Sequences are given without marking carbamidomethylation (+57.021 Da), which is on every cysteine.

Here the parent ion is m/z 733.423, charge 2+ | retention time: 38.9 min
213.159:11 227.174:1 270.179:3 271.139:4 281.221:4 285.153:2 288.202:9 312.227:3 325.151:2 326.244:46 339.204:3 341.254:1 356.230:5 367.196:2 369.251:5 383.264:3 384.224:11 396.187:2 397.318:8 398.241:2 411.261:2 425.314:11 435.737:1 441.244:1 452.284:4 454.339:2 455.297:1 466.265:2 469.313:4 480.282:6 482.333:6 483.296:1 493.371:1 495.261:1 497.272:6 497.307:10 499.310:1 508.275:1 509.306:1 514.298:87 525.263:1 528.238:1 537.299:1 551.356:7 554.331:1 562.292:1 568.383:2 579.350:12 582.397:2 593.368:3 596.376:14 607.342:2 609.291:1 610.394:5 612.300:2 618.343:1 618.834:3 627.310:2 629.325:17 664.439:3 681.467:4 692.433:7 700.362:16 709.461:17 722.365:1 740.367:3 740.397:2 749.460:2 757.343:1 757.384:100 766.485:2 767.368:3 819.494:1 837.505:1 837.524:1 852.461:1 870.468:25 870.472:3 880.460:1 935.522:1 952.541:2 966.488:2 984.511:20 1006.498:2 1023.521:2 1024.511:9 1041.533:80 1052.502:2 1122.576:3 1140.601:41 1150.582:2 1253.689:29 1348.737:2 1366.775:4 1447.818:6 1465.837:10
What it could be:
1. VILVGNLGADPEIR, 99%
Molecular formula: C65H112N18O20 | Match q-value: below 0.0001 | From protein: Single-stranded DNA-binding protein (ssb, Q9A894) | Taxon: Caulobacter vibrioides
Annotated peaks: 213.159: b2, 227.174: IL internal, 270.179: LVG internal, 271.139: VGN internal, 288.202: y2, 326.244: b3, 383.264: ILVG internal, 384.224: LVGN internal, 397.318: a4, 425.314: b4, 435.737: y8^2+, 454.339: a5, 482.333: b5, 497.272: y4-NH3, 514.298: y4, 562.292: y11-NH3^2+, 568.383: a6, 579.350: b6-NH3, 596.376: b6, 612.300: y5-NH3, 618.343: y12-H2O^2+, 618.834: y12-NH3^2+, 629.325: y5, 681.467: a7, 692.433: b7-NH3, 700.362: y6, 709.461: b7, 749.460: b8-NH3, 757.384: y7, 766.485: b8, 837.524: b9, 852.461: y8-H2O, 870.468: y8, 935.522: b10-NH3, 952.541: b10, 984.511: y9, 1023.521: y10-H2O, 1024.511: y10-NH3, 1041.533: y10, 1140.601: y11, 1253.689: y12, 1366.775: y13, 1465.837: precursor

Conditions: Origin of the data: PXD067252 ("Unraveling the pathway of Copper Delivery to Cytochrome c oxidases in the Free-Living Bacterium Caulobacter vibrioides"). The sample was obtained from Caulobacter vibrioides NA1000. Experimental condition: strain: NA1000; material: whole cells. Digestion protease: trypsin. Instrument for these spectra: timsTOF Pro.